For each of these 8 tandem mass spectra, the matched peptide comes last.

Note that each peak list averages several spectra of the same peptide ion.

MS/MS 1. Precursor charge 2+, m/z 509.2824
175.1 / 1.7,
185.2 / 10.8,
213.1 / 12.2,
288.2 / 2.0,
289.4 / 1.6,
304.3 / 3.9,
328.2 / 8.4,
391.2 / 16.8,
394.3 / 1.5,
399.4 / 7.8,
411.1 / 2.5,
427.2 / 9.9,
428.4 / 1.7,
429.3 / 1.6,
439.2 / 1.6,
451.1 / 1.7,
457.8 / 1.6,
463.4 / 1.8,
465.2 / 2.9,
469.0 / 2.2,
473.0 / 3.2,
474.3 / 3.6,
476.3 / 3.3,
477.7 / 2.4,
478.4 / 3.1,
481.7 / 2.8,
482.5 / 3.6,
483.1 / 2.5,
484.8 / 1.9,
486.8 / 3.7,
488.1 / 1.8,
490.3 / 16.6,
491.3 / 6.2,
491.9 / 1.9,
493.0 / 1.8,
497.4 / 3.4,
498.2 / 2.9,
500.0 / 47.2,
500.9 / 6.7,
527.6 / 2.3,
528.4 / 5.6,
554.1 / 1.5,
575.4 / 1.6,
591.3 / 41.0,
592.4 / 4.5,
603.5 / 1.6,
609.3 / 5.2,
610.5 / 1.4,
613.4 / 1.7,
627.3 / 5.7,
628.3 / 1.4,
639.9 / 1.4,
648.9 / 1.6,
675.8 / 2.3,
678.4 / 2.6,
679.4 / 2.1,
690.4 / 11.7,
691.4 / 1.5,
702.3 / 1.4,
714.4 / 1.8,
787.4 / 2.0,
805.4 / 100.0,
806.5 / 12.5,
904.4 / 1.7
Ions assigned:
m/z 805.4: y7
m/z 500.0: precursor-18^2+
m/z 591.3: y5
m/z 391.2: y3
m/z 490.3: y4
m/z 806.5: y7 isotope
m/z 213.1: b2
m/z 690.4: y6
m/z 185.2: a2
m/z 427.2: b4
m/z 328.2: b3
m/z 491.3: y4 isotope
m/z 627.3: b6
m/z 528.4: b5
m/z 609.3: b6-18
m/z 592.4: y5 isotope
m/z 304.3: y2
m/z 428.4: b4 isotope
m/z 691.4: y6 isotope
m/z 628.3: b6 isotope
Interpretation: LVDVTVSER, almost certain, 99%

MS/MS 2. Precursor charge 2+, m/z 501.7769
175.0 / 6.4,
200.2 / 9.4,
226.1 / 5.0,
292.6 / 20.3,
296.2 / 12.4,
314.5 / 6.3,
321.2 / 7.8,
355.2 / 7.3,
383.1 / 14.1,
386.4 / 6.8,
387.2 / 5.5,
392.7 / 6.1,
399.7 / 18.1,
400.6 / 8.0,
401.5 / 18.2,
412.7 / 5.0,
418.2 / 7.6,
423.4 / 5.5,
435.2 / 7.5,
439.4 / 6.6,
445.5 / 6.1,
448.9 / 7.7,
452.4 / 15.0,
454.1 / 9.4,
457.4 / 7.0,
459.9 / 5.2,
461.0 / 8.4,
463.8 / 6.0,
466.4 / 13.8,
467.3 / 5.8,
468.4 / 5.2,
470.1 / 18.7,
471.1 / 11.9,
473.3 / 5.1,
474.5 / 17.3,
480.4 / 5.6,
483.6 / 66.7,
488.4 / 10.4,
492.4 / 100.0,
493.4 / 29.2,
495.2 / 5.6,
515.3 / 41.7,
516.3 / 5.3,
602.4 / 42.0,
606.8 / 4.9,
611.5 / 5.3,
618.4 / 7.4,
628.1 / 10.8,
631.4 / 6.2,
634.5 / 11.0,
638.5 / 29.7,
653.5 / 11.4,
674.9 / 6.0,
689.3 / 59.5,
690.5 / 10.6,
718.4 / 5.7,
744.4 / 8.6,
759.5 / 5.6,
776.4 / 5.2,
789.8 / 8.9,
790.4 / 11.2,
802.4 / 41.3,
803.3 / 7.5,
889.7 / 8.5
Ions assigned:
m/z 492.4: precursor-18^2+
m/z 689.3: y7
m/z 602.4: y6
m/z 515.3: y5
m/z 802.4: y8
m/z 383.1: b4-18
m/z 296.2: b3-18
m/z 488.4: b5
m/z 889.7: y9
m/z 321.2: y3
m/z 418.2: y4
m/z 803.3: y8 isotope
m/z 516.3: y5 isotope
Interpretation: LSLSSPPSSK, almost certain, 99%

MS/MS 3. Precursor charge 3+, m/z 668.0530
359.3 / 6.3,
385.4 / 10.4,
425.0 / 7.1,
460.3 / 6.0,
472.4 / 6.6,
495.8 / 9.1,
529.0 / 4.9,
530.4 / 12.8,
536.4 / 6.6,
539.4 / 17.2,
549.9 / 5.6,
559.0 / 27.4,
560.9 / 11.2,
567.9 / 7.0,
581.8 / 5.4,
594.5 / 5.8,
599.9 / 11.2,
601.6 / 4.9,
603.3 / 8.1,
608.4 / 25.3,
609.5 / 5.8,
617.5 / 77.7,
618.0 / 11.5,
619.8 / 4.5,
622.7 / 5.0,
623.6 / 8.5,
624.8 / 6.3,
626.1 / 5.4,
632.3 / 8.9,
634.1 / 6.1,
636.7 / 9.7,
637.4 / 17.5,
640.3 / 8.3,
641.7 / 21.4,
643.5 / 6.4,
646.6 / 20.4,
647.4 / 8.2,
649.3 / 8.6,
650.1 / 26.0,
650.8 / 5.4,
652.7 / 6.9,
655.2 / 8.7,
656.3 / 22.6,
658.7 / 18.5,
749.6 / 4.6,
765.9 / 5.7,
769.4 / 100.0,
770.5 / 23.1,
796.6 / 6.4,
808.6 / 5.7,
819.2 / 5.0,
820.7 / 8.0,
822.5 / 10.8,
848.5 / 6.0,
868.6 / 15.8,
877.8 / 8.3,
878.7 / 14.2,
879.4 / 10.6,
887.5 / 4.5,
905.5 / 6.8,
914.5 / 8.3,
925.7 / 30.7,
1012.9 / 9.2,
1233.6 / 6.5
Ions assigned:
m/z 769.4: y7
m/z 617.5: b13^2+
m/z 925.7: y9
m/z 559.0: b12-18^2+
m/z 608.4: b13-18^2+
m/z 770.5: y7 isotope
m/z 539.4: b11^2+
m/z 868.6: y8
m/z 530.4: b11-18^2+
m/z 822.5: b17^2+
m/z 879.4: b18^2+
m/z 385.4: y7^2+
m/z 495.8: b10^2+
m/z 914.5: b19^2+ or y19-18^2+
m/z 425.0: b8^2+
m/z 567.9: b12^2+
m/z 472.4: y4
m/z 1233.6: b13
m/z 359.3: y3
m/z 848.5: b8
m/z 460.3: b9^2+
m/z 765.9: b16^2+
m/z 749.6: b7
Interpretation: RYAISSAVAASGVPSLLLAR, almost certain, 99%

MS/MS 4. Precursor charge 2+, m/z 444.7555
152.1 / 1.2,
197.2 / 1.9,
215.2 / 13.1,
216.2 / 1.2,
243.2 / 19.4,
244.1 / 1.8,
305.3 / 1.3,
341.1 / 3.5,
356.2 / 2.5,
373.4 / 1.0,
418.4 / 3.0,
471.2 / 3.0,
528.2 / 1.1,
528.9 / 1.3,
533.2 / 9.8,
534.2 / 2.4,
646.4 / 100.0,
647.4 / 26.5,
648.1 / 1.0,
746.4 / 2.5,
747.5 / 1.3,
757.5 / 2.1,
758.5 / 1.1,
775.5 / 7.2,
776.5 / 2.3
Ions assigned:
m/z 646.4: y6
m/z 647.4: y6 isotope
m/z 243.2: b2
m/z 215.2: a2
m/z 533.2: y5
m/z 775.5: y7
m/z 471.2: b4
m/z 418.4: y4
m/z 356.2: b3
m/z 534.2: y5 isotope
m/z 776.5: y7 isotope
m/z 757.5: y7-18
Interpretation: LELDITGK, almost certain, 99%

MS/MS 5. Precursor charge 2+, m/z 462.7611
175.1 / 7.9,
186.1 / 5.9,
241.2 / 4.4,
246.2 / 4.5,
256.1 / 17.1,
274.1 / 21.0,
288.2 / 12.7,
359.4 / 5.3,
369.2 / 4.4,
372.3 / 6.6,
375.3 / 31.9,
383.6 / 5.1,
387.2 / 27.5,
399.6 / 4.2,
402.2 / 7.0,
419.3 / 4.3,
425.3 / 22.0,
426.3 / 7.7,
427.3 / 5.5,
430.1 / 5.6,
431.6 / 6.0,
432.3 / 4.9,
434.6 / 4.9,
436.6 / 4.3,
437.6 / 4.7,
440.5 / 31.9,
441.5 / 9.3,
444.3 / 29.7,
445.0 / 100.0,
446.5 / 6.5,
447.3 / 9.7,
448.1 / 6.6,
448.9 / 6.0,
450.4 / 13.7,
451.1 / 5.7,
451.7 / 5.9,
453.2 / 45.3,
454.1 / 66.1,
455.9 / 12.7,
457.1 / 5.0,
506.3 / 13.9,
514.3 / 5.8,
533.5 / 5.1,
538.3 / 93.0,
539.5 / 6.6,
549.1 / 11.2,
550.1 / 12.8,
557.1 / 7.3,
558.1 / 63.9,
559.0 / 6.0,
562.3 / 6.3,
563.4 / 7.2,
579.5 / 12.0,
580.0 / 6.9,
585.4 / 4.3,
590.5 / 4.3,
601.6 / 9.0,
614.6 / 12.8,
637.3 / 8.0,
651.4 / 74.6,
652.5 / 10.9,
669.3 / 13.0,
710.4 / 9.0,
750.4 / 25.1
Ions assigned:
m/z 538.3: y4
m/z 651.4: y5
m/z 454.1: precursor-18^2+
m/z 375.3: y3
m/z 387.2: b4
m/z 750.4: y6 or b7
m/z 274.1: b3
m/z 256.1: b3-18
m/z 288.2: y2
m/z 652.5: y5 isotope
m/z 637.3: b6
m/z 246.2: a3
m/z 369.2: b4-18
Interpretation: SSVLYSLR, almost certain, 99%

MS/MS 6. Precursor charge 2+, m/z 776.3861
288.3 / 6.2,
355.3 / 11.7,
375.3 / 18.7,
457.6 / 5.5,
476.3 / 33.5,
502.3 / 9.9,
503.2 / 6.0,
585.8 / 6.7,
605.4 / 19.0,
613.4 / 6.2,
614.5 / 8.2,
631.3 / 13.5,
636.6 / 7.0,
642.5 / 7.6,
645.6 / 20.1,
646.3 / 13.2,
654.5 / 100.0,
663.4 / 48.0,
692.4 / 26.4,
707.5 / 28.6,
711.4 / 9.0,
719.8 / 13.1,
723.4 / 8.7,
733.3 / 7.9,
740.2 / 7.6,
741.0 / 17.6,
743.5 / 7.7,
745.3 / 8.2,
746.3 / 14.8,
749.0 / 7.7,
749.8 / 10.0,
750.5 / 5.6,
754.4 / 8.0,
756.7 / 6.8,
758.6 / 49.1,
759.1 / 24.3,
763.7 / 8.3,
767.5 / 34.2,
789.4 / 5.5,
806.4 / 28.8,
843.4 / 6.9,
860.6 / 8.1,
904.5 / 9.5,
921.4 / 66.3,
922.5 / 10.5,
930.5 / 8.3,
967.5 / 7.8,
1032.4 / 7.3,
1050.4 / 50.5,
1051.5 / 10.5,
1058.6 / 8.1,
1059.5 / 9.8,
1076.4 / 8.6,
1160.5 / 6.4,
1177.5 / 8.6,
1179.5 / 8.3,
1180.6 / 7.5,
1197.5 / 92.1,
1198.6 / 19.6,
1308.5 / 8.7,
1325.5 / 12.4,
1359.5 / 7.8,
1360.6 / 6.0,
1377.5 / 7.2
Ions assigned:
m/z 654.5: y11-18^2+
m/z 1197.5: y10
m/z 921.4: y8
m/z 1050.4: y9
m/z 663.4: y11^2+
m/z 767.5: precursor-18^2+
m/z 476.3: y4
m/z 806.4: y7
m/z 692.4: y6
m/z 1198.6: y10 isotope
m/z 605.4: y5
m/z 375.3: y3
m/z 746.3: b6
m/z 631.3: b5
m/z 719.8: y12^2+
m/z 1325.5: y11
m/z 355.3: b3
m/z 1051.5: y9 isotope
m/z 922.5: y8 isotope
m/z 502.3: b4
m/z 1059.5: b9-17
m/z 1308.5: y11-17
m/z 1076.4: b9
m/z 1177.5: b10
m/z 1179.5: y10-18
m/z 930.5: b8-17
m/z 614.5: b5-17
m/z 1058.6: b9-18
m/z 860.6: b7
m/z 1359.5: b12-18
m/z 1032.4: y9-18
m/z 1377.5: b12
m/z 843.4: b7-17
m/z 1160.5: b10-17
m/z 288.3: y2
m/z 613.4: b5-18
m/z 789.4: y7-17
Interpretation: ILQFEDNSETSLR, almost certain, 99%

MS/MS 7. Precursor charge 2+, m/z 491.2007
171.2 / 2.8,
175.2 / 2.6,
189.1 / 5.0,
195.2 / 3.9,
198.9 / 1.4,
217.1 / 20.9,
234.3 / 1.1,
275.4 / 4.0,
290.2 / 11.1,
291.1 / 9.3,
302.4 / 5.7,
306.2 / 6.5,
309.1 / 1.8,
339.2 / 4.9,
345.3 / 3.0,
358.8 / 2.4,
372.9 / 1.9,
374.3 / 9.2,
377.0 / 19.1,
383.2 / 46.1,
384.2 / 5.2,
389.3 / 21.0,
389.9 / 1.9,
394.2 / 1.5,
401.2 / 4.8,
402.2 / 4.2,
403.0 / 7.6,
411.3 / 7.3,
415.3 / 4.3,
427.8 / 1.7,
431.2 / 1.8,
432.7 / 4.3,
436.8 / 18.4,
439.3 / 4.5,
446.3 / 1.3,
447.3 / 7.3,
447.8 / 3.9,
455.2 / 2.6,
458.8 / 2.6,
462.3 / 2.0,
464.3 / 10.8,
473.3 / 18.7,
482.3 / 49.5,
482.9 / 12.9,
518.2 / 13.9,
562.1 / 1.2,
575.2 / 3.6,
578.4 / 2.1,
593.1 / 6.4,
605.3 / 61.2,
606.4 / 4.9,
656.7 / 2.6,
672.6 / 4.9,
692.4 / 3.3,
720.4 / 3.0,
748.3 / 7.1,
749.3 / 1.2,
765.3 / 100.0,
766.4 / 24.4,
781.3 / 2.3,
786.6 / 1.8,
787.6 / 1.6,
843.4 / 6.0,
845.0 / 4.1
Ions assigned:
m/z 765.3: y6
m/z 605.3: y5
m/z 482.3: precursor-18^2+
m/z 383.2: y6^2+
m/z 766.4: y6 isotope
m/z 389.3: y3
m/z 217.1: b2
m/z 377.0: b3
m/z 518.2: y4
m/z 290.2: y2
m/z 464.3: b4
m/z 374.3: y6-18^2+
m/z 748.3: y6-17
m/z 593.1: b5
m/z 189.1: a2
m/z 606.4: y5 isotope
m/z 575.2: b5-18
m/z 692.4: b6
m/z 175.2: y1
m/z 749.3: y6-17 isotope
Interpretation: SEC(+57.02)SEVDR, almost certain, 99%

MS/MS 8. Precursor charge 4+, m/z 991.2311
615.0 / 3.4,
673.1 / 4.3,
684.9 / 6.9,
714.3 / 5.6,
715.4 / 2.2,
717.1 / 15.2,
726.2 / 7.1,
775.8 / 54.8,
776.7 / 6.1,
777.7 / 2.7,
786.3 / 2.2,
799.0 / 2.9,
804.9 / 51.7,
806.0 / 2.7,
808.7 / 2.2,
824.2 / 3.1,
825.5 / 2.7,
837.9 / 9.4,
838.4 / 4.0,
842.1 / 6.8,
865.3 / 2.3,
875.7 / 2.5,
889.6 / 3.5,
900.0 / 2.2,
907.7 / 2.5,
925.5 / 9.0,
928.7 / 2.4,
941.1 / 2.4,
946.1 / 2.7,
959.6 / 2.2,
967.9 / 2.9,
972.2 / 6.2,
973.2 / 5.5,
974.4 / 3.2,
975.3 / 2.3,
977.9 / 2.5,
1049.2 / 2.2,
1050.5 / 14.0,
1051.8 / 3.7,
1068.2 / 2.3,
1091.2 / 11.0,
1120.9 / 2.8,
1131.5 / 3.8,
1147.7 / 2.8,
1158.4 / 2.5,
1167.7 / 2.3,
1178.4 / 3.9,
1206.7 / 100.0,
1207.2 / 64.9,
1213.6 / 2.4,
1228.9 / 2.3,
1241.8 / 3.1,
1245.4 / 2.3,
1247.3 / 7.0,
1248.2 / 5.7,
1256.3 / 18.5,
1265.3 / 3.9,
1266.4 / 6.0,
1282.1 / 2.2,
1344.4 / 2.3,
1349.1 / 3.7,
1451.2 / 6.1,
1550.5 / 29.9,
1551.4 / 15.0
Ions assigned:
m/z 1206.7: y22^2+
m/z 775.8: b14^2+
m/z 804.9: y22^3+
m/z 1550.5: b14
m/z 1256.3: y23^2+
m/z 717.1: b13-18^2+
m/z 1551.4: b14 isotope
m/z 1050.5: y19^2+
m/z 1091.2: b10
m/z 837.9: y23^3+
m/z 1265.3: b12
m/z 1178.4: b11
m/z 1245.4: b23^2+
m/z 1344.4: y12
Interpretation: Q(-17.03)IVMDAEHALSSWVPSQPAVNFVKPQIEDDAQSDAR, highly likely, 90%

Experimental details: This sample is of Schizosaccharomyces pombe origin. Note that fragmentation was by CID. The fragment scans are low resolution (about ±0.5 m/z).